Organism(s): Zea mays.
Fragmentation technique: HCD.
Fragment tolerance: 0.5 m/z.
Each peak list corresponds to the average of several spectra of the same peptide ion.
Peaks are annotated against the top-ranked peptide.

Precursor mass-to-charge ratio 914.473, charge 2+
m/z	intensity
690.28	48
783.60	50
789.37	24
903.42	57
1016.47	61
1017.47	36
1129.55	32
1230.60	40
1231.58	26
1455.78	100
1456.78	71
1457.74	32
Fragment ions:
690.28 → y(7)
789.37 → y(8) +V
903.42 → y(9) +N
1016.47 → y(10) +L
1129.55 → y(11) +L
1230.60 → y(12) +T
1455.78 → y(14) +PQ
1017.47 → y(10) isotope
1231.58 → y(12) isotope
1456.78 → y(14) isotope
Possible identities:
1) MIQPQTLLNVADNSGAR - 0.90
Calculated mass: 1826.9309 Da | Intensity explained: 86% | From protein: Large ribosomal subunit protein uL14c (rpl14, P08529) | Location: 1-17 | Species: Zea mays | Order not fixed by the main ion series: M1-Q3, P4-Q5, A11-R17